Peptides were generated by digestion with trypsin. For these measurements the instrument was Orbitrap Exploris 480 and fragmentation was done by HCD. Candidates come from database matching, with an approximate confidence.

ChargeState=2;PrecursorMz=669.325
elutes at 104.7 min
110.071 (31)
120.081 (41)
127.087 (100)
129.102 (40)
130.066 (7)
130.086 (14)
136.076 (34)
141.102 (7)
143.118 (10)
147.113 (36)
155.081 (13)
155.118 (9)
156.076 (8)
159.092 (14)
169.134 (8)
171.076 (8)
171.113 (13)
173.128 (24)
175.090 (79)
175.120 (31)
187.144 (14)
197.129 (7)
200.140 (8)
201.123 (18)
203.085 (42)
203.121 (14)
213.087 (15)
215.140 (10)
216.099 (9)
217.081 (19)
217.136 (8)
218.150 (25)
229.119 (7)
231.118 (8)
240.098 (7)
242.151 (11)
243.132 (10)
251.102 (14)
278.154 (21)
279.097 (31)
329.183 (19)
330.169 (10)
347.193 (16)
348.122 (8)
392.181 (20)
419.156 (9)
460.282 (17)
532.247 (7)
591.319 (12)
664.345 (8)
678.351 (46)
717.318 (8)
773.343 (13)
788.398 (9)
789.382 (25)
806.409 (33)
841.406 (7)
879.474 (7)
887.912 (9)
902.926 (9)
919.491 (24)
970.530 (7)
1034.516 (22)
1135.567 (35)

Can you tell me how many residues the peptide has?
Peptide length = 12 residues.

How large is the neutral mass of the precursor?
It is 1336.635 Da, since (m/z − 1.00728) × 2 gives that value.

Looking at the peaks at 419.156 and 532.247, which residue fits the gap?
The observed gap, 113.091, agrees with the residue mass of leucine or isoleucine (L/I), 113.084.

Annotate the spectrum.
129.102 [y1-H2O], 130.086 [y1-NH3], 147.113 [y1], 175.090 [a2], 200.140 [y2-H2O], 201.123 [y2-NH3], 203.085 [b2], 215.140 [internal LE-CO], 216.099 [internal QS], 217.081 [internal TD], 218.150 [y2], 229.119 [internal DL], 242.151 [internal LQ], 243.132 [internal LE], 329.183 [y3-H2O], 330.169 [y3-NH3], 347.193 [y3], 348.122 [internal MTD], 419.156 [b4], 532.247 [b5], 591.319 [y5], 678.351 [y6], 788.398 [y7-H2O], 789.382 [y7-NH3], 806.409 [y7], 919.491 [y8], 1034.516 [y9], 1135.567 [y10]

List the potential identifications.
AMTDLQSMLEAK
Probability correct: 0.99

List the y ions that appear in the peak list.
y1, y2, y3, y5, y6, y7, y8, y9 and y10.

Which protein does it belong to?
Golgin subfamily A member 3 (Golga3, P55937), residues 479 to 490.